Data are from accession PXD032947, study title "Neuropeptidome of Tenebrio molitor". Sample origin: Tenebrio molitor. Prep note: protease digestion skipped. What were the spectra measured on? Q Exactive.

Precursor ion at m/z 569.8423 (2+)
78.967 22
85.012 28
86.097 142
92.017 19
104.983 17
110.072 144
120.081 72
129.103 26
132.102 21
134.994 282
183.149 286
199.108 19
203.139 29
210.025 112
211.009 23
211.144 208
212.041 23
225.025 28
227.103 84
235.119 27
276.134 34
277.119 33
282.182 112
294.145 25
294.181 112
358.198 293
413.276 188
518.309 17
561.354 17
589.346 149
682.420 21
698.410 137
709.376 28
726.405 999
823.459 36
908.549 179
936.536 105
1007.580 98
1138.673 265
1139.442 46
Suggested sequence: RFLTAHPIAL, probability 99%
Formula: C54H87N15O12
Bond coverage: 6 of 9
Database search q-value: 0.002
Ion assignments:
- 86.097: immonium L/I
- 110.072: immonium H
- 120.081: immonium F
- 132.102: y1
- 183.149: internal-PI-CO
- 203.139: y2
- 211.144: internal-PI
- 235.119: internal-HP
- 282.182: internal-PIA
- 413.276: y4
- 518.309: b4
- 561.354: a5
- 589.346: b5
- 698.410: a6
- 709.376: b6-NH3
- 726.405: b6
- 823.459: b7
- 908.549: a8
- 936.536: b8
- 1007.580: b9
- 1138.673: precursor